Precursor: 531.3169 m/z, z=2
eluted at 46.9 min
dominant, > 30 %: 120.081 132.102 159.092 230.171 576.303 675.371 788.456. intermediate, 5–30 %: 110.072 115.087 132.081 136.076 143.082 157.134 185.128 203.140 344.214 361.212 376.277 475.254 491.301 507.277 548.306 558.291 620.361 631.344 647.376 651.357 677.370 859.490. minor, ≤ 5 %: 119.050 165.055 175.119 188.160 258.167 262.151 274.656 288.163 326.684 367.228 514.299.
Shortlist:
#1 [TMT6plex]-MNTVIAAL - almost certain
Modified residues: a TMT 6/10/11-plex tag on the N-terminus | Precursor error: +3.7 ppm | Matched intensity: 63% | Backbone bonds with an ion: 7 of 7 | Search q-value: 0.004 | Protein: Corticosteroid-binding globulin (SERPINA6, P08185) | Species: Homo sapiens | Neutral mass: 1060.619 Da | Order not shown by the fragments: none
What each peak is: 132.102 is y(1); 203.140 is y(2); 361.212 is b(1); 475.254 is b(2); 576.303 is b(3); 675.371 is b(4); 788.456 is b(5); 859.490 is b(6); 185.128 is y(2)-H2O; 558.291 is b(3)-H2O; 548.306 is a(3); 647.376 is a(4); 115.087 is internal-AA-CO; 143.082 is internal-AA; 230.171 is tag ion

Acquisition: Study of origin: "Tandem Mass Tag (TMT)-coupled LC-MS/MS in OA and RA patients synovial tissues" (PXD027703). In terms of species, the sample is from Homo sapiens. Recorded for this sample: run type: fraction series; material: synovial tissue; mixed groups: rheumatoid arthritis pools and osteoarthritis pools; extract: high pH reversed-phase peptide fraction. enzyme=trypsin. The fragmentation method was HCD, and the measurements were made on Q Exactive.